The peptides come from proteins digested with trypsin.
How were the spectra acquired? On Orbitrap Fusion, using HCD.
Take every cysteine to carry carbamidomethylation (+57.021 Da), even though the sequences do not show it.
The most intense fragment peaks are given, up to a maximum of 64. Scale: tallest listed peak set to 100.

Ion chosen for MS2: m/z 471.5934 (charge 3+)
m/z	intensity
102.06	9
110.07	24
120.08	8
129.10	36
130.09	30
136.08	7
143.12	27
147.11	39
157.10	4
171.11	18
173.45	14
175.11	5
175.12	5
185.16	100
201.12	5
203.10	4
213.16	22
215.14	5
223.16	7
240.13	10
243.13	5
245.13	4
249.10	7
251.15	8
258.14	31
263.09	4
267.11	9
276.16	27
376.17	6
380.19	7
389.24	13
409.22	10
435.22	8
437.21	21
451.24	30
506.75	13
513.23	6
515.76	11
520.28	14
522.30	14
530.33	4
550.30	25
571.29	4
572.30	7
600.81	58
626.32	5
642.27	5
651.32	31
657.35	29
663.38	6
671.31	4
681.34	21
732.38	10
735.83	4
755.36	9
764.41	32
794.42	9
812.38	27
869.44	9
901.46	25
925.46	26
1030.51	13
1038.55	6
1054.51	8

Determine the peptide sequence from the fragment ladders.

Precursor (3+) at m/z 471.5934: neutral mass 1411.758 Da.

y ladder from the C-terminus, baseline water + proton = 19.018:
y1 147.11: +128.09 = K
y2 276.16: +129.05 = E
y3 389.24: +113.08 = L/I
y4 520.28: +131.04 = M
y5 651.32: +131.04 = M
y6 764.41: +113.09 = L/I
y7 901.46: +137.05 = H
y8 1030.51: +129.05 = E
MH+ minus the last y ion: 382.26 = an unresolved gap

So far the sequence reads [382.26]EHLMMLEK, with masses in place of the unread parts. Read L as L or I.

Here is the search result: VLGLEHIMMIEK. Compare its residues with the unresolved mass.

- VLGL: calculated 382.258, observed 382.26
Its calculated mass is 1411.757 Da, and the precursor gives 1411.758.

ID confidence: confident, 99%
Fragment assignments:
102.06,Imm-E
110.07,Imm-H
129.10,y1-H2O
130.09,y1-NH3
143.12,int. LG-CO
147.11,y1
171.11,int. LG
185.16,a2
213.16,b2
215.14,int. LE-CO
223.16,int. HI-CO
243.13,int. LE
245.13,int. IM
249.10,int. EH-H2O
251.15,int. HI
258.14,y2-H2O
263.09,int. MM
267.11,int. EH
276.16,y2
376.17,int. IMM
380.19,int. LEH
389.24,y3
437.21,int. GLEH
451.24,y7^2
506.75,y8-H2O^2
513.23,int. HIMM
515.76,y8^2
520.28,y4
572.30,y9^2
600.81,y10^2
651.32,y5
657.35,y11^2
764.41,y6
901.46,y7
1030.51,y8